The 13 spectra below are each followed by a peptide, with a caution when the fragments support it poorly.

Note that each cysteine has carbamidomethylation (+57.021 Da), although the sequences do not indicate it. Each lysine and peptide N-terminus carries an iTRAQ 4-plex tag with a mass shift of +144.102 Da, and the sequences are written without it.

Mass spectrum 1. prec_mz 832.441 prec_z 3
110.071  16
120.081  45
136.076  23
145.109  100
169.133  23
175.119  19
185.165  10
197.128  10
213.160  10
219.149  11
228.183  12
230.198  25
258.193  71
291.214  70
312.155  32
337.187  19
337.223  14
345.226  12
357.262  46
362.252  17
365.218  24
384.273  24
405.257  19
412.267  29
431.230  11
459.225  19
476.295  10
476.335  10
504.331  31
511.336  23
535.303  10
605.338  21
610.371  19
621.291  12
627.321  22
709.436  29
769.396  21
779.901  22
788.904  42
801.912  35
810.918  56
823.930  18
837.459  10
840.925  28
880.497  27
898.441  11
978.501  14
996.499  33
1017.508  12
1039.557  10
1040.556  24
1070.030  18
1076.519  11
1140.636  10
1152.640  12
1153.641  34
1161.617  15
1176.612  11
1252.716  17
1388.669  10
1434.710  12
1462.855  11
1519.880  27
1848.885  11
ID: IVFPVDFVTGDKFDENAK + a sodium ion in place of a proton (+21.982 Da) (site open)
P(correct): 90%
Assignments:
291.214: y1
362.252: y2
476.295: y3
627.321: y4
1161.617: y7
1434.710: y10
840.925: y12++
898.441: y13++
996.499: y15++
1070.030: y16++
258.193: b1
357.262: b2
504.331: b3
345.226: y2-NH3
230.198: a1
476.335: a3
312.155: internal PVD
459.225: internal FPVD
535.303: internal DKF
120.081: F immonium
145.109: cleaved tag

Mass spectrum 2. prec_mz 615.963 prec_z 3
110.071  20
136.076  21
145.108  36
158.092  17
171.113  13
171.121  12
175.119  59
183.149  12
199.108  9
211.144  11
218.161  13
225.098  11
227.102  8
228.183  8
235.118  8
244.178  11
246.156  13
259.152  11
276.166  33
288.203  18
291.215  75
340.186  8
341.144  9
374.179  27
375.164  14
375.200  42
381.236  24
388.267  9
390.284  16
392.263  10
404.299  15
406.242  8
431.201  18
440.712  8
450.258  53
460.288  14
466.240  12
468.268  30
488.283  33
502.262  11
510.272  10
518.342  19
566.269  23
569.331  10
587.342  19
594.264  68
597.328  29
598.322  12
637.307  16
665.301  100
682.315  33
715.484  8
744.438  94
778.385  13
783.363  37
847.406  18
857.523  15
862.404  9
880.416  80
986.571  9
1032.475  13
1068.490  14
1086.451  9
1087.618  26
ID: NN[+0.9840]GYAISTPTSEQYR
P(correct): 98%
Assignments:
175.119: y1
466.240: y3
682.315: y5
783.363: y6
880.416: y7
440.712: y7++
1068.490: y9
259.152: b1
374.179: b2
431.201: b3
594.264: b4
665.301: b5
778.385: b6
158.092: y1-NH3
862.404: y7-H2O
847.406: b7-H2O
566.269: a4
637.307: a5
136.076: Y immonium
145.108: cleaved tag

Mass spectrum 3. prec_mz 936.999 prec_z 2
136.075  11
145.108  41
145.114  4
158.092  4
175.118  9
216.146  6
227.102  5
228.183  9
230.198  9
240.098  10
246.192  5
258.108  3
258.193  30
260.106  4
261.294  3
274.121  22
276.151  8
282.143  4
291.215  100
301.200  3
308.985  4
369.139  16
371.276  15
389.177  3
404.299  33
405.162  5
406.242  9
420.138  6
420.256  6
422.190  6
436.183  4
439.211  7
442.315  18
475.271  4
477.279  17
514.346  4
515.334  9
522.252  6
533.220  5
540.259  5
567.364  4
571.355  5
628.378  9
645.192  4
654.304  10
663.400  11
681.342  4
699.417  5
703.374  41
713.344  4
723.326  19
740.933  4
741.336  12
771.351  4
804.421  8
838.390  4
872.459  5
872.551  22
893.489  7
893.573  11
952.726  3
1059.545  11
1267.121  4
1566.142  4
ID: IIAEGANGPTTPEADK picked at isotope +1
P(correct): 80%
Next best: IIAEGAN[+0.9840]GPTTPEADK, 15%
Assignments (first sequence):
291.215: y1
406.242: y2
477.279: y3
703.374: y5
804.421: y6
1059.545: y9
258.193: b1
371.276: b2
442.315: b3
571.355: b4
628.378: b5
699.417: b6
230.198: a1
227.102: internal PE
240.098: internal AEG-H2O
258.108: internal AEG
145.108: cleaved tag

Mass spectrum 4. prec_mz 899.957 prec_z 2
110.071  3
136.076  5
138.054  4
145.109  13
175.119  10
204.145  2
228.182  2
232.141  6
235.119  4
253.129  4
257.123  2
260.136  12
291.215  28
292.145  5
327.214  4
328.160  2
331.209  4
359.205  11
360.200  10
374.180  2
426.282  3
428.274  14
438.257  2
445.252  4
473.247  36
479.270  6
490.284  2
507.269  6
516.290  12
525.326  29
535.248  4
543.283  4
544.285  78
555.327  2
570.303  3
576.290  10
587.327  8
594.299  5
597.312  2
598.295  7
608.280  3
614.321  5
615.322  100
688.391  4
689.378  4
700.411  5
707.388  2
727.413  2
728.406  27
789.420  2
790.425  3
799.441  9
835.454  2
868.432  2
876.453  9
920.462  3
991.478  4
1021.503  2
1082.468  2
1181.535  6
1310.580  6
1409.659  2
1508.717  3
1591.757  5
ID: SQFSLTN[+0.9840]GMYPHK
P(correct): 98%
Assignments:
291.215: y1
428.274: y2
525.326: y3
688.391: y4
876.453: y6
991.478: y7
232.141: b1
360.200: b2
507.269: b3
594.299: b4
707.388: b5
576.290: b4-H2O
689.378: b5-H2O
790.425: b6-H2O
204.145: a1
479.270: a3
110.071: H immonium
136.076: Y immonium
145.109: cleaved tag

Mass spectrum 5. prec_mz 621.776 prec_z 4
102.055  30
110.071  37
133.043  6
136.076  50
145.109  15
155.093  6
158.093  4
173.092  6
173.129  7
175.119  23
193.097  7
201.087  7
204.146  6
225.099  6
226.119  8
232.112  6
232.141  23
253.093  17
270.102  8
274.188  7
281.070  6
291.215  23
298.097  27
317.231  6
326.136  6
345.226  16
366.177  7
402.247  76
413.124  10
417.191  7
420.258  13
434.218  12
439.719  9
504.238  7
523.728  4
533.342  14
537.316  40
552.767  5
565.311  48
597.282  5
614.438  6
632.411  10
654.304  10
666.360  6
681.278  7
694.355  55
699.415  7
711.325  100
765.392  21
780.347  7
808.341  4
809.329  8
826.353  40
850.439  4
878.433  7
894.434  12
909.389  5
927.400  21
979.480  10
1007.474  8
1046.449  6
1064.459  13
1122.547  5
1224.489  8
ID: SIGYEAELDHCHTN[+0.9840]GGYCVR picked at isotope +1
P(correct): 90%
Assignments:
175.119: y1
274.188: y2
434.218: y3
597.282: y4
654.304: y5
711.325: y6
826.353: y7
927.400: y8
1064.459: y9
1224.489: y10
681.278: y11++
232.141: b1
345.226: b2
402.247: b3
565.311: b4
694.355: b5
765.392: b6
894.434: b7
1122.547: b9
158.093: y1-NH3
417.191: y3-NH3
809.329: y7-NH3
909.389: y8-H2O
1046.449: y9-H2O
523.728: y9-H2O++
204.146: a1
317.231: a2
537.316: a4
666.360: a5
173.092: internal EA-CO
201.087: internal EA
225.099: internal DH-CO
253.093: internal DH
270.102: internal HC-CO
298.097: internal HC
366.177: internal LDH
413.124: internal DHC
102.055: E immonium
110.071: H immonium
133.043: C(cam) immonium
136.076: Y immonium
145.109: cleaved tag

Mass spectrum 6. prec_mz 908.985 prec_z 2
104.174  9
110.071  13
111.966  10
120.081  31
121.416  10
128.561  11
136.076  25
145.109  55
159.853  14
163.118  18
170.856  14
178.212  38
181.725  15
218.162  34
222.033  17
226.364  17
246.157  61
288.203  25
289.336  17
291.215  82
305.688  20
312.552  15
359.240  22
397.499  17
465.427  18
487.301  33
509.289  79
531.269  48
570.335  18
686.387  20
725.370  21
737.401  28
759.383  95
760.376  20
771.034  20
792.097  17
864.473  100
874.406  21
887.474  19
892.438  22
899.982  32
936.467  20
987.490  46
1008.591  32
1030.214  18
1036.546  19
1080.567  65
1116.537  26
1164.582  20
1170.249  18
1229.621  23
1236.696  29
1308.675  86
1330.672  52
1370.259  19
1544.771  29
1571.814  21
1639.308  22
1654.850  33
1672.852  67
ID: TLQTLEIDLDSMK and a sodium ion in place of a proton (+21.982 Da), position not fixed by the fragments
P(correct): 90%
Assignments:
291.215: y1
509.289: y3
737.401: y5
874.406: y6
987.490: y7
1116.537: y8
1229.621: y9
1330.672: y10
1571.814: y12
246.157: b1
359.240: b2
487.301: b3
1080.567: b8
1308.675: b10
570.335: b4-H2O
218.162: a1
899.982: precursor-H2O++
145.109: cleaved tag

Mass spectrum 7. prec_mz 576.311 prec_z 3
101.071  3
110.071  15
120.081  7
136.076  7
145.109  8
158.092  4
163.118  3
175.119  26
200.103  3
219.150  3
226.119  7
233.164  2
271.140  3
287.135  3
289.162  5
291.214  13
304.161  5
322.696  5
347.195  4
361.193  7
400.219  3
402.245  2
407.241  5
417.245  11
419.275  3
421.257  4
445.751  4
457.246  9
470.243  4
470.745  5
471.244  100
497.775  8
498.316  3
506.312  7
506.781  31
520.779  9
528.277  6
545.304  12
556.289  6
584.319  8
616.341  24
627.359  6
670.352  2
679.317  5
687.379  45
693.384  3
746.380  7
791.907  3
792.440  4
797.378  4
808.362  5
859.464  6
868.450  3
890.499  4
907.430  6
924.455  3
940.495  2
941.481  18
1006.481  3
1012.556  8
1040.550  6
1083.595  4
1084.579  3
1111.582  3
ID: TRLEAD[-18.0106]EVAAQLER
P(correct): 60%
Next best: TRLEADE[-18.0106]VAAQLER, 25%
Assignments (first sequence):
175.119: y1
304.161: y2
417.245: y3
545.304: y4
616.341: y5
687.379: y6
322.696: b4++
941.481: b7
471.244: b7++
1040.550: b8
520.779: b8++
1111.582: b9
158.092: y1-NH3
287.135: y2-NH3
400.219: y3-NH3
528.277: y4-NH3
670.352: y6-NH3
498.316: b3-NH3
627.359: b4-NH3
924.455: b7-NH3
1012.556: a8
1083.595: a9
200.103: internal AQ
271.140: internal AAQ
101.071: Q immonium
145.109: cleaved tag

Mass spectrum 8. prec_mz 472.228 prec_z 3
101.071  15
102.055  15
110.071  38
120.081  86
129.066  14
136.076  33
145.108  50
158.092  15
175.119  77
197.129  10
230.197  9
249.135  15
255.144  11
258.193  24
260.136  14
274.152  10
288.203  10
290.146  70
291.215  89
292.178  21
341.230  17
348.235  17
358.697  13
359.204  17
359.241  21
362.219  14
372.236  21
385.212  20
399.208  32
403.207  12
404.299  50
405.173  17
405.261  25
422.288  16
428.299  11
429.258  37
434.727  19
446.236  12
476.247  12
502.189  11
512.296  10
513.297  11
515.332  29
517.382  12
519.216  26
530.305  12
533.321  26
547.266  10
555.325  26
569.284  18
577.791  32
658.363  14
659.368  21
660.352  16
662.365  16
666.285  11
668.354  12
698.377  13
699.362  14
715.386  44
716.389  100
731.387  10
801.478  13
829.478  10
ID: FLQESFNN[+0.9840]DR
P(correct): 99%
Assignments:
175.119: y1
290.146: y2
405.173: y3
519.216: y4
666.285: y5
292.178: b1
405.261: b2
533.321: b3
662.365: b4
158.092: y1-NH3
502.189: y4-NH3
731.387: b5-H2O
101.071: Q immonium
102.055: E immonium
120.081: F immonium
145.108: cleaved tag

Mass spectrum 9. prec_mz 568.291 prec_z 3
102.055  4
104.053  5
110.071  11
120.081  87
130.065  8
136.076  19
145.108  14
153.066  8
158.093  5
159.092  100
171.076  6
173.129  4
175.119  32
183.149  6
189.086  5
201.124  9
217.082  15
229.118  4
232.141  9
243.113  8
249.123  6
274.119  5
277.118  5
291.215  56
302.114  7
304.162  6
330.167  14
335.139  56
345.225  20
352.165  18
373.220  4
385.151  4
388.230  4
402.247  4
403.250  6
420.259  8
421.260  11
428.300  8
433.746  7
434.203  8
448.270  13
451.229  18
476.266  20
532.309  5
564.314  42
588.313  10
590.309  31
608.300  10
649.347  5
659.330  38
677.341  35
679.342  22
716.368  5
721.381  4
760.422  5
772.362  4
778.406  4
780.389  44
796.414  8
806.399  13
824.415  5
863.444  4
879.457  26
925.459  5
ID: SIMNSFVTDIFER
P(correct): 99%
Assignments:
175.119: y1
304.162: y2
451.229: y3
564.314: y4
679.342: y5
780.389: y6
879.457: y7
232.141: b1
345.225: b2
476.266: b3
590.309: b4
677.341: b5
824.415: b6
158.093: y1-NH3
434.203: y3-NH3
659.330: b5-H2O
806.399: b6-H2O
448.270: a3
649.347: a5
796.414: a6
173.129: internal VT-CO
189.086: internal TD-CO
201.124: internal VT
217.082: internal TD
229.118: internal DI
249.123: internal FE-CO
277.118: internal FE
330.167: internal TDI
102.055: E immonium
104.053: M immonium
120.081: F immonium
145.108: cleaved tag

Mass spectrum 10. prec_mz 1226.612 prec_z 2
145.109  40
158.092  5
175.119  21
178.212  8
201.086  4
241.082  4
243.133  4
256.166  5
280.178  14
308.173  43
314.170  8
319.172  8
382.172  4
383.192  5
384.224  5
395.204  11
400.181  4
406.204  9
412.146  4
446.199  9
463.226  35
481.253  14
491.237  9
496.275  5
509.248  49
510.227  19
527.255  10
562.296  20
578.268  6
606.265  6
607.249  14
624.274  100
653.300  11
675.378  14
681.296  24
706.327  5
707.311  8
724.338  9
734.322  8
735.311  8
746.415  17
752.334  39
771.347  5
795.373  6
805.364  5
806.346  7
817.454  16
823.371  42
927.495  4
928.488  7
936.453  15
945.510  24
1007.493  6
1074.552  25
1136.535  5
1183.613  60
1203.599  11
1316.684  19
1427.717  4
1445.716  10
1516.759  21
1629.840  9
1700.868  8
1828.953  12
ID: YSNN[+0.9840]GAALAELEEQAALVGSGSR
P(correct): 98%
Assignments:
175.119: y1
319.172: y3
406.204: y4
463.226: y5
562.296: y6
675.378: y7
746.415: y8
817.454: y9
945.510: y10
1074.552: y11
1203.599: y12
1316.684: y13
1445.716: y14
1516.759: y15
1629.840: y16
1700.868: y17
1828.953: y19
308.173: b1
395.204: b2
509.248: b3
624.274: b4
681.296: b5
752.334: b6
823.371: b7
936.453: b8
1007.493: b9
1136.535: b10
158.092: y1-NH3
446.199: y5-NH3
927.495: y10-H2O
928.488: y10-NH3
1427.717: y14-H2O
491.237: b3-H2O
606.265: b4-H2O
607.249: b4-NH3
734.322: b6-H2O
735.311: b6-NH3
805.364: b7-H2O
806.346: b7-NH3
280.178: a1
481.253: a3
653.300: a5
724.338: a6
795.373: a7
201.086: internal AE
243.133: internal EL
256.166: internal AAL
314.170: internal LAE
384.224: internal QAAL
400.181: internal EQAA
145.109: cleaved tag

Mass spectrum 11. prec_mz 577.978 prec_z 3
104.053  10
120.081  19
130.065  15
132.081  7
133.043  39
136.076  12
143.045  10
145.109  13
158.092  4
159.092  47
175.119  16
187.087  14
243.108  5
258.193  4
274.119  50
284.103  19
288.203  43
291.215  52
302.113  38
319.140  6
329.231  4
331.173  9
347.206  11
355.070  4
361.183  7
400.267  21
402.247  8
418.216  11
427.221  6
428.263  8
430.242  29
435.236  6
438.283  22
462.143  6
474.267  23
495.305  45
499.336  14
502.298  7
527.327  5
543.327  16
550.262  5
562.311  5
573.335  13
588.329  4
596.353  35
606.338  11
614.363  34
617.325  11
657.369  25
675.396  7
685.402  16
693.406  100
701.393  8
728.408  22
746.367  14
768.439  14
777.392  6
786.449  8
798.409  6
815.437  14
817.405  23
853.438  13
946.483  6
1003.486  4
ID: LAAVDATMNQVLAS[+27.9949]R
P(correct): 90%
Assignments:
175.119: y1
361.183: y3
474.267: y4
573.335: y5
701.393: y6
815.437: y7
946.483: y8
258.193: b1
329.231: b2
400.267: b3
499.336: b4
614.363: b5
685.402: b6
786.449: b7
158.092: y1-NH3
798.409: y7-NH3
596.353: b5-H2O
768.439: b7-H2O
104.053: M immonium
145.109: cleaved tag

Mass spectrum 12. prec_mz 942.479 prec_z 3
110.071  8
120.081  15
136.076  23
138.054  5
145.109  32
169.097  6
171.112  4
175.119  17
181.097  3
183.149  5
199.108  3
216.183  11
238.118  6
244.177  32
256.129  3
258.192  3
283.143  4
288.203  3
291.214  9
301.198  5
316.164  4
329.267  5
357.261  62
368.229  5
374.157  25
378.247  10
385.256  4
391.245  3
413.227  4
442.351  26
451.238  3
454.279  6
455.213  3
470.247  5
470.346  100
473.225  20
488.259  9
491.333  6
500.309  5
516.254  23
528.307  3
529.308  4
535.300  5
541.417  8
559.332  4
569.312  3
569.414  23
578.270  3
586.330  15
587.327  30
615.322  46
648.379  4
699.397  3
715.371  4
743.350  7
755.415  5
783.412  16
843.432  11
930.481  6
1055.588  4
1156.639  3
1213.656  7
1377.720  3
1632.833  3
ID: unidentified

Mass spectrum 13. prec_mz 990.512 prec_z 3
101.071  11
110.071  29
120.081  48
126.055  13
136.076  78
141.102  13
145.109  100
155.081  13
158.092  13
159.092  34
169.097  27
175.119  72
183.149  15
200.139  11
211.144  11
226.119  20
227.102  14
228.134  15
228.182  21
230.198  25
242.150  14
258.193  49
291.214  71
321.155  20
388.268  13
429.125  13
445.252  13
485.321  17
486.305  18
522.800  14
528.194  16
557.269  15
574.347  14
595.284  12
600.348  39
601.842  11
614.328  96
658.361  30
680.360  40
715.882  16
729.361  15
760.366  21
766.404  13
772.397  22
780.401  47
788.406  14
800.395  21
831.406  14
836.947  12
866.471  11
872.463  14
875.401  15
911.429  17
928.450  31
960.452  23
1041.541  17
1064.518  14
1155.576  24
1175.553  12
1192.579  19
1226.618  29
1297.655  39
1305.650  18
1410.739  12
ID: LLNN[+0.9840]GDKWEAEIAANIQADYLYR
P(correct): 90%
Next best: LLN[+0.9840]NGDKWEAEIAANIQADYLYR, 10%
Assignments (first sequence):
175.119: y1
614.328: y4
729.361: y5
800.395: y6
928.450: y7
1041.541: y8
1155.576: y9
1226.618: y10
1297.655: y11
1410.739: y12
258.193: b1
485.321: b3
600.348: b4
772.397: b6
522.800: b7++
680.360: b9++
715.882: b10++
780.401: b11++
836.947: b12++
872.463: b13++
158.092: y1-NH3
321.155: y2-NH3
911.429: y7-NH3
230.198: a1
200.139: internal LN-CO
228.134: internal LN
242.150: internal IQ
445.252: internal GDK
101.071: Q immonium
136.076: Y immonium
159.092: W immonium
145.109: cleaved tag

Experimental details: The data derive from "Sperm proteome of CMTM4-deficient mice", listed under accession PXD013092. The biological material was derived from Mus musculus. Conditions of this sample: material: sperm; itraq mix: Cmtm4 knockout and wild type. For digestion, trypsin was used. Analysis was carried out on Q Exactive.